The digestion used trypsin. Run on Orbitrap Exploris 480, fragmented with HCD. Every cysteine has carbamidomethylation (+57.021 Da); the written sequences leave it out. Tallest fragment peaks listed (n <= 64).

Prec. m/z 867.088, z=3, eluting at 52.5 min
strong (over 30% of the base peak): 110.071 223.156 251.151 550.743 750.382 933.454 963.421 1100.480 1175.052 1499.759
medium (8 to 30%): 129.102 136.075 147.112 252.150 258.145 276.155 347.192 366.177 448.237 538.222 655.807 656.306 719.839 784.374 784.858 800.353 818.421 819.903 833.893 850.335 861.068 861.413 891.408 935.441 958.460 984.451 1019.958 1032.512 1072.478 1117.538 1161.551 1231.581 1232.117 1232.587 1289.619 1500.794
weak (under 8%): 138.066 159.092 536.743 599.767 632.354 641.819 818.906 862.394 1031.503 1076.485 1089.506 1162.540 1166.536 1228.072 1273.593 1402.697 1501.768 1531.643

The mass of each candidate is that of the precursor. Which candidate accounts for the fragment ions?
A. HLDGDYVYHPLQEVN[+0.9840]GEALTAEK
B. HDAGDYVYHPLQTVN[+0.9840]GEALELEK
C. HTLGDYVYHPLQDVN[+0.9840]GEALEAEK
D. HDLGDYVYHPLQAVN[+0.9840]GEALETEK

A; HLDGDYVYHPLQEVN[+0.9840]GEALTAEK.

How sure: confident, 99%
Peak labels:
147.11  y(1)
276.16  y(2)
347.19  y(3)
448.24  y(4)
632.35  y(6)
818.42  y(8)
933.45  y(9)
1032.51  y(10)
1161.55  y(11)
1289.62  y(12)
1402.70  y(13)
1499.76  y(14)
750.38  y(14)++
818.91  y(15)++
1031.50  y(18)++
1117.54  y(20)++
1175.05  y(21)++
1231.58  y(22)++
251.15  b(2)
366.18  b(3)
538.22  b(5)
800.35  b(7)
963.42  b(8)
1100.48  b(9)
550.74  b(9)++
655.81  b(11)++
719.84  b(12)++
784.37  b(13)++
833.89  b(14)++
891.41  b(15)++
984.45  b(17)++
1019.96  b(18)++
1076.49  b(19)++
1162.54  b(21)++
129.10  y(1)-H2O
258.15  y(2)-H2O
1166.54  y(21)-NH3++
223.16  a(2)
1072.48  a(9)
861.07  prec-H2O+++
861.41  prec-NH3+++
110.07  immonium H
136.08  immonium Y
656.31  b(11)++ M+1